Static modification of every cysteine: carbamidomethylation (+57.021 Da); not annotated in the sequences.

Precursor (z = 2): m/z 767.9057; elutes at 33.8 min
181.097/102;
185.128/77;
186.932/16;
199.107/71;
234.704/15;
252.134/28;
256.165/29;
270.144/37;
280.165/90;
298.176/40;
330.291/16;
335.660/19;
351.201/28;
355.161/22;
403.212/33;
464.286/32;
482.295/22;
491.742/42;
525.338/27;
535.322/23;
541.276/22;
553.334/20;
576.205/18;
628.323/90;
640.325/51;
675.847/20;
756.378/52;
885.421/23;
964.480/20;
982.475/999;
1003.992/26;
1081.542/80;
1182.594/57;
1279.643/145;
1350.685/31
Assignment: LAAPTVPEQPQPMR
Match confidence: 0.99
Mods: none; Theoretical neutral mass: 1533.7973 Da; Explained intensity: 91%; Backbone bonds with an ion: 9 of 13; From protein: 3-hydroxy-3-methylglutaryl coenzyme A reductase (CTHT_0055290, G0SBZ0); Location: 696-709; Protein's organism: Chaetomium thermophilum; Measured neutral mass: 1533.797 Da
Explained peaks:
181.097/102 = internal PT-H2O;
185.128/77 = b2;
186.932/16 = none;
199.107/71 = internal PT;
234.704/15 = none;
252.134/28 = internal APT-H2O;
256.165/29 = b3;
270.144/37 = internal APT;
280.165/90 = internal PTV-H2O;
298.176/40 = internal PTV;
330.291/16 = none;
335.660/19 = none;
351.201/28 = none;
355.161/22 = internal PEQ;
403.212/33 = y3;
464.286/32 = none;
482.295/22 = none;
491.742/42 = y8²⁺;
525.338/27 = a6;
535.322/23 = b6-H2O;
541.276/22 = y9²⁺;
553.334/20 = b6;
576.205/18 = none;
628.323/90 = y5;
640.325/51 = y11²⁺;
675.847/20 = y12²⁺;
756.378/52 = y6;
885.421/23 = y7;
964.480/20 = none;
982.475/999 = y8;
1003.992/26 = none;
1081.542/80 = y9;
1182.594/57 = y10;
1279.643/145 = y11;
1350.685/31 = y12

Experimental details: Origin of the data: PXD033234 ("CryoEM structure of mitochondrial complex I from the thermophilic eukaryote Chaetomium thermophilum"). Organism(s): Thermochaetoides thermophila. Conditions of this sample: material: purified mitochondrial complex I. For digestion, trypsin was used. The peptide ions were fragmented by HCD; the mass spectrometer was Orbitrap Fusion Lumos.